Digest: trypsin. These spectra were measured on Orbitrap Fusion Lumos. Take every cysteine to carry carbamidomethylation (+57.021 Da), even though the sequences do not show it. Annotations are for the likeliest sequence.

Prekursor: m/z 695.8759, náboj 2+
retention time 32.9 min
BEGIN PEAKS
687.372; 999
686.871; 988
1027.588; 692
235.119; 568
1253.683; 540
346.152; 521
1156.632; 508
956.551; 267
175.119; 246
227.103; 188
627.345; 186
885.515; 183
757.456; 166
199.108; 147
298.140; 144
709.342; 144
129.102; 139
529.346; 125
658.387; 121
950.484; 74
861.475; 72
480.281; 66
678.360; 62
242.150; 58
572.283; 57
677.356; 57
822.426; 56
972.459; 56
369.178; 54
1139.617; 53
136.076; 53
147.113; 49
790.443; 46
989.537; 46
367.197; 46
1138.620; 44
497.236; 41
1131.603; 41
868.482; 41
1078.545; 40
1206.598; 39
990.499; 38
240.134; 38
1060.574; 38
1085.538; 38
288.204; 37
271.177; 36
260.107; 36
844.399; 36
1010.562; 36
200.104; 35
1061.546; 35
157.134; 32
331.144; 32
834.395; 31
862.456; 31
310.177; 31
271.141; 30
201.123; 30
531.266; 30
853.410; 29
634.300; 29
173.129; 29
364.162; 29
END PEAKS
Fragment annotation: 175.119 y(1) +R, 288.204 y(2) +I, 529.346 y(4) +QI, 658.387 y(5) +E, 757.456 y(6) +V, 885.515 y(7) +Q, 956.551 y(8) +A, 1027.588 y(9) +A, 1156.632 y(10) +E, 1253.683 y(11) +P, 627.345 y(11)^2, 235.119 b(2) +HP, 364.162 b(3) +E, 634.300 b(6) +AAQ, 271.177 y(2)-NH3, 868.482 y(7)-NH3, 1010.562 y(9)-NH3, 1138.620 y(10)-H2O, 346.152 b(3)-H2O, 844.399 b(8)-H2O, 972.459 b(9)-H2O, 1085.538 b(10)-H2O, 686.871 precursor-H2O^2, 199.108 internal-PE-CO, 200.104 internal-AQ, 227.103 internal-PE, 271.141 internal-AAQ, 298.140 internal-PEA, 369.178 internal-PEAA, 497.236 internal-PEAAQ, 687.372 precursor-H2O^2 13C, 1139.617 y(10)-H2O 13C
Possible identities:
1. HPEAAQVEQIIR	99%
Mass error: +0.6 ppm
Matched intensity: 82%
Bonds covered: 10 of 11
Measured neutral mass: 1389.737 Da
Order not shown by the fragments: Q9-I10
Apparently also in the isolation window: LAGAQQIHSFYR, 2+, precursor 695.87. Ions: 242.150 b(3), 572.283 y(4), 709.342 y(5), 822.426 y(6), 950.484 y(7), 1078.545 y(8), 1206.598 y(10)